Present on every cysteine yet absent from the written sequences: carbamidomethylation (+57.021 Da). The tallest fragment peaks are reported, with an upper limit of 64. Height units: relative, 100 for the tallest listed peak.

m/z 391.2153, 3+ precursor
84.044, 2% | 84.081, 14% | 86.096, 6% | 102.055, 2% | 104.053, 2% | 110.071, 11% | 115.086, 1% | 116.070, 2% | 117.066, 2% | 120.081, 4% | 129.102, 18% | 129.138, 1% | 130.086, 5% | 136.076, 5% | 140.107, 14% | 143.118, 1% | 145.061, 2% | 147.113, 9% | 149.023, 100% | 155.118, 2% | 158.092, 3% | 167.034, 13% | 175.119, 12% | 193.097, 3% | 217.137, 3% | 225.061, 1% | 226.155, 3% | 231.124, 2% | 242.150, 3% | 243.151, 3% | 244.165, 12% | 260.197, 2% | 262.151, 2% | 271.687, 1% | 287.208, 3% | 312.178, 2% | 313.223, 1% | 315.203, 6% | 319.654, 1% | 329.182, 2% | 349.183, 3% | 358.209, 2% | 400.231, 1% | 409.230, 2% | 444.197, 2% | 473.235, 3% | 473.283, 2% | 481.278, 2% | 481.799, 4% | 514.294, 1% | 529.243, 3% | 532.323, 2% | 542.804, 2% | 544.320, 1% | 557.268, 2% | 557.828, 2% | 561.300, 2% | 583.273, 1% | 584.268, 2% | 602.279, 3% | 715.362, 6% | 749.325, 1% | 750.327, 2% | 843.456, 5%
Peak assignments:
147.113 y1
244.165 y2
358.209 y3
473.235 y4
602.279 y5
715.362 y6
843.456 y7
514.294 y8++
542.804 y9++
145.061 b2
329.182 b3
129.102 y1-H2O
130.086 y1-NH3
226.155 y2-H2O
584.268 y5-H2O
349.183 y6-H2O++
117.066 a2
84.044 Imm-E-H2O
84.081 Imm-K-NH3
86.096 Imm-L/I
102.055 Imm-E
Best hit: SGK[+56.0262]KLEDNPK
Match probability: 0.90
Alternative assignments: nothing close
Formula: C50H86N14O18
Calculated mass: 1170.6245 Da
Intensity explained: 31%
Bonds covered: 9 of 9
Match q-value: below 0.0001
From protein: Elongation factor 1-alpha 2 (EEF1A2, Q05639)
Location: 383-392
Stretches of unproven order: none

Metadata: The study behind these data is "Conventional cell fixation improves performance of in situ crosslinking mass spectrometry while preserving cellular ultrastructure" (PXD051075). Species in the dataset: Escherichia coli and Homo sapiens. The proteins were cleaved with trypsin. Note that the data were acquired on Orbitrap Eclipse with HCD fragmentation.